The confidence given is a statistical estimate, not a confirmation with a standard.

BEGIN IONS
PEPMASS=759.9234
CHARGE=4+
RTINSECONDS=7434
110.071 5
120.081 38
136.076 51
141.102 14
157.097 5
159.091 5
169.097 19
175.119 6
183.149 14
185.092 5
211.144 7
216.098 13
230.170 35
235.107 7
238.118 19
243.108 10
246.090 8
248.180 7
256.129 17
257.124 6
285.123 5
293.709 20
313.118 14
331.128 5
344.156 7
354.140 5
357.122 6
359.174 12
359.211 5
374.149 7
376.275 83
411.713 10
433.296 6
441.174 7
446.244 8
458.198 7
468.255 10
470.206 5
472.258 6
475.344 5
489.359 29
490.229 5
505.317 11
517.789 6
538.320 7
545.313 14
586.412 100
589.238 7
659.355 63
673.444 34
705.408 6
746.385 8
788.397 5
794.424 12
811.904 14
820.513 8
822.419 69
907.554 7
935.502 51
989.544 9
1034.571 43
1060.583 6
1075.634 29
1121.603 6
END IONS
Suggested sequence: [+229.1629]-ESVNYLVSQQNMLLIPASFSPLK[+229.1629] - 0.99
Modifications: a TMT 6/10/11-plex tag on the N-terminus and a TMT 6/10/11-plex tag on K23
Molecular formula: C133[13C]8H228N30[15N]2O39S
Monoisotopic mass: 3035.6771 Da
Mass error: -4.2 ppm
Share of listed intensity explained: 83%
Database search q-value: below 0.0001
Residues the ladder does not order: Q9-I15, P16-S18
Marked peaks: {"120.081": "immonium F", "136.076": "immonium Y", "141.102": "int. PA-CO", "157.097": "int. SP-CO", "169.097": "int. PA", "183.149": "int. IP-CO", "185.092": "int. SP", "211.144": "int. IP", "216.098": "int. SQ", "230.170": "cleaved tag", "235.107": "int. SF", "238.118": "int. PAS-H2O", "243.108": "int. QN", "246.090": "int. NM", "256.129": "int. PAS", "257.124": "int. QQ", "293.709": "y3²⁺", "344.156": "int. SQQ", "359.174": "int. NML", "359.211": "b1", "374.149": "int. QNM", "376.275": "y1", "446.244": "b2", "458.198": "int. SQQN", "472.258": "int. NMLL", "489.359": "y2", "490.229": "int. PASFS", "538.320": "y8²⁺", "545.313": "b3", "586.412": "y3", "659.355": "b4", "673.444": "y4", "794.424": "a5", "820.513": "y5", "822.419": "b5", "935.502": "b6", "1034.571": "b7", "1075.634": "y8", "1121.603": "b8"}

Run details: This one is from Equus caballus. enzyme=trypsin. Analysis was carried out on Q Exactive HF.